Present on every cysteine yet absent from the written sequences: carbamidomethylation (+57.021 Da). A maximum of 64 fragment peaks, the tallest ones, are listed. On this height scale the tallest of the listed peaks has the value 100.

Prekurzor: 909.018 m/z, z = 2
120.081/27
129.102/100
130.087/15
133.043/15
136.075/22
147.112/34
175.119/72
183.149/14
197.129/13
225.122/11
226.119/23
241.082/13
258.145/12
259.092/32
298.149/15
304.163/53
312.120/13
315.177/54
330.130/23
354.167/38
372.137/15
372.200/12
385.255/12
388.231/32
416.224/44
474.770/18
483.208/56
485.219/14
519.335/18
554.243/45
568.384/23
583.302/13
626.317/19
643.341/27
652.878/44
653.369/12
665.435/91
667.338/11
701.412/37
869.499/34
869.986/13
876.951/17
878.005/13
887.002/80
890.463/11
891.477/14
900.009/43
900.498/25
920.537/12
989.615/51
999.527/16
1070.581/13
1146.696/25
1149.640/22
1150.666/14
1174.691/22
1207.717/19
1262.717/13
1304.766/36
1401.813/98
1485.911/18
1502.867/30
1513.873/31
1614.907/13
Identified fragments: 175.119 y1, 298.149 b3-NH3, 304.163 y2, 315.177 b3, 388.231 a4, 416.224 b4, 474.770 b9²⁺, 626.317 y5-NH3, 643.341 y5, 652.878 y11²⁺, 701.412 y12²⁺, 869.499 y7, 900.009 precursor-H2O²⁺, 900.498 precursor-NH3²⁺, 1146.696 a11, 1174.691 b11, 1207.717 y10, 1304.766 y11, 1401.813 y12, 1502.867 y13, 1513.873 b14
Match: GTRTPPPQILLPLEER
Certainty: 99%
Modified residues: none | Molecular formula: C81H137N23O24 | Bond coverage: 8 of 15 | Neutral mass: 1816.021 Da

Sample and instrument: Recorded for this sample: run type: standard. Peptides were fragmented with HCD. No biological sample was used; the peptides were synthesised.